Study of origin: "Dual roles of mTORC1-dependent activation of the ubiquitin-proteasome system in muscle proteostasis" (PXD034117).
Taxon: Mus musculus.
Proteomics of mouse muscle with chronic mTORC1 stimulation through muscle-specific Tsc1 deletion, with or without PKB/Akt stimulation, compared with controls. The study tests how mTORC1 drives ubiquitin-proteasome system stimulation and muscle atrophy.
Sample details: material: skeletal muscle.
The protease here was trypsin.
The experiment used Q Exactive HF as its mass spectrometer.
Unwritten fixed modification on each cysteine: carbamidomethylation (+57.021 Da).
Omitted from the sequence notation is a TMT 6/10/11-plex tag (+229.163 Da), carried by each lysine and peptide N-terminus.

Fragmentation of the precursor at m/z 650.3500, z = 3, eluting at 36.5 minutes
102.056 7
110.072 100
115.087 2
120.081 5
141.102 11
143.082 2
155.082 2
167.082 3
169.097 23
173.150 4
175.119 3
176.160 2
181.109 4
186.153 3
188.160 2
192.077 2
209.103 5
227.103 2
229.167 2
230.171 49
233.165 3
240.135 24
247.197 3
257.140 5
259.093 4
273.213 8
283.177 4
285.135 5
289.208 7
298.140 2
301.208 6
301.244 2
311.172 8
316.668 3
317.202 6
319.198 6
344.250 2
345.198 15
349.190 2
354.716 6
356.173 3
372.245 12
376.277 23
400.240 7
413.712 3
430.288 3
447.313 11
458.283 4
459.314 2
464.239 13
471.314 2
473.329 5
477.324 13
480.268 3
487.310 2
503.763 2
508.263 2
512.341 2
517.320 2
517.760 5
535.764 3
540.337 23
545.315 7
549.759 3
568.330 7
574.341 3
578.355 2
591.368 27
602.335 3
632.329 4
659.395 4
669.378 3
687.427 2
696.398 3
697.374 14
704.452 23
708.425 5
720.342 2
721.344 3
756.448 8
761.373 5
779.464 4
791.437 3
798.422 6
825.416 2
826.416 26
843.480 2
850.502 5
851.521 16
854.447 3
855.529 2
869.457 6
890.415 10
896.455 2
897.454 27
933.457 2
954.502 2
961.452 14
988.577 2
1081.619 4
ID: SM(ox)PAEEAHFINTK
Certainty: 0.99
Competing matches: nothing close
PTMs: oxidation on M2 | Elemental formula: C80[13C]8H139N19[15N]2O26S | Theoretical neutral mass: 1948.0130 Da | Backbone bonds with an ion: 11 of 12 | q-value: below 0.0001 | Protein match: Obscurin (Obscn, A2AAJ9) | Residues: 7672-7684 | Neutral mass: 1948.028 Da | Order taken from the database: P3-A4
Interpreted peaks:
| m/z | ion |
|---|---|
| 102.056 | imm. E |
| 110.072 | imm. H |
| 120.081 | imm. F |
| 230.171 | tag ion |
| 289.208 | a1 |
| 298.140 | PAE internal |
| 317.202 | b1 |
| 356.173 | AHF internal |
| 376.277 | y1 |
| 400.240 | b2-CH4SO |
| 459.314 | y2-H2O |
| 464.239 | b2 |
| 477.324 | y2 |
| 549.759 | b8²⁺ |
| 568.330 | b4-CH4SO |
| 574.341 | y3-NH3 |
| 591.368 | y3 |
| 632.329 | b4 |
| 687.427 | y4-NH3 |
| 697.374 | b5-CH4SO |
| 704.452 | y4 |
| 761.373 | b5 |
| 826.416 | b6-CH4SO |
| 851.521 | y5 |
| 890.415 | b6 |
| 897.454 | b7-CH4SO |
| 933.457 | a7 |
| 961.452 | b7 |
| 988.577 | y6 |